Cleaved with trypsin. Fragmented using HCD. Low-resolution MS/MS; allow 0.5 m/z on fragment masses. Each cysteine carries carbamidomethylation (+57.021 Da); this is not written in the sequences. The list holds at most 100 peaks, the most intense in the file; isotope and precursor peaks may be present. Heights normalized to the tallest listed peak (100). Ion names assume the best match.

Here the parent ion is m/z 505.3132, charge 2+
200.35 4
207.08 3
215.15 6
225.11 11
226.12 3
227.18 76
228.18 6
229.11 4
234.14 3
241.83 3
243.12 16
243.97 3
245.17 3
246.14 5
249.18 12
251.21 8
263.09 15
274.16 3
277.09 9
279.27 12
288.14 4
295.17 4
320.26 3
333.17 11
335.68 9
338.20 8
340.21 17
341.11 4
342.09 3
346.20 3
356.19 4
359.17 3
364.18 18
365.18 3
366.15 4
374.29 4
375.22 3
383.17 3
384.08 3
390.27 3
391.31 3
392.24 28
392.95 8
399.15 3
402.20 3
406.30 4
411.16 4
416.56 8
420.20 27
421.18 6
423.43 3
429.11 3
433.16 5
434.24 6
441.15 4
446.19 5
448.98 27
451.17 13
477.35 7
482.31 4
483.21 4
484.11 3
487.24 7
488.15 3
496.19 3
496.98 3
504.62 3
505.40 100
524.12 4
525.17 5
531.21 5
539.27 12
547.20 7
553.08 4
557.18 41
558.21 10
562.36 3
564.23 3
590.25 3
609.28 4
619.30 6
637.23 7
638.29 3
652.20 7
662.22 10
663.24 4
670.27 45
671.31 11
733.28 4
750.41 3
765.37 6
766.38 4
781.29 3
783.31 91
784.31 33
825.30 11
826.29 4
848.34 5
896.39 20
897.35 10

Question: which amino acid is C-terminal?
Lysine (K).

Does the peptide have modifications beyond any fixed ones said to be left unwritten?
No modifications to list.

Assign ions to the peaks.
{"333.17": "y2", "420.20": "y3", "557.18": "y4", "279.27": "y4++", "670.27": "y5", "335.68": "y5++", "783.31": "y6", "392.24": "y6++", "896.39": "y7", "448.98": "y7++", "227.18": "b2", "340.21": "b3", "590.25": "b5", "402.20": "y3-H2O", "765.37": "y6-H2O", "421.18": "y3 isotope", "558.21": "y4 isotope", "671.31": "y5 isotope", "784.31": "y6 isotope", "897.35": "y7 isotope"}

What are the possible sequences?
LLLLHSWK - 99%

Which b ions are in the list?
b2, b3 and b5.

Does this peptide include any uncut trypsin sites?
Missed sites: 0.